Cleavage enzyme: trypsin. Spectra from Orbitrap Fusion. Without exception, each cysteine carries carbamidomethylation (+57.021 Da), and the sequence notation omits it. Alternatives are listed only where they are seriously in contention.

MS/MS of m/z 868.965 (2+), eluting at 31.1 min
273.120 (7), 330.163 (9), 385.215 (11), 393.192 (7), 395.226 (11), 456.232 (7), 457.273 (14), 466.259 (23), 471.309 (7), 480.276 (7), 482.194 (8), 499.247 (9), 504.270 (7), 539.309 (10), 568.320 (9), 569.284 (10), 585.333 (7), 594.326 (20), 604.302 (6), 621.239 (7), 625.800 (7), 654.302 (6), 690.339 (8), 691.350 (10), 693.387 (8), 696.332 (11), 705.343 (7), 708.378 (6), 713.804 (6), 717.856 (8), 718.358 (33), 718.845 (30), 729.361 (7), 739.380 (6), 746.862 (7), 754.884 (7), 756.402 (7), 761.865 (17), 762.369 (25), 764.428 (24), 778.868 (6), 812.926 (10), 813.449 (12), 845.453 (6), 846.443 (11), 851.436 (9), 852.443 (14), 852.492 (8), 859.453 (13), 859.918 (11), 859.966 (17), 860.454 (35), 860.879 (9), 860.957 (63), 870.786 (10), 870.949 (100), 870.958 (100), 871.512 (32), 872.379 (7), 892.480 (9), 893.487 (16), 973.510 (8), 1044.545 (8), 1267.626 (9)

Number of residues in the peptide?
15 amino acid residues.

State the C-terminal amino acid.
K, that is, lysine.

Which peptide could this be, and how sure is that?
LKDINNFQAVQATFK - 0.99

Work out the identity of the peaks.
395.226: y3
466.259: y4
594.326: y5
625.800: y11-NH3 2+
693.387: y6
739.380: y13-H2O 2+
764.428: y7
845.453: b7
859.966: precursor-H2O 2+
860.454: precursor-NH3 2+
860.957: precursor-NH3 2+ isotope
892.480: y8
973.510: b8
1044.545: b9
1267.626: y11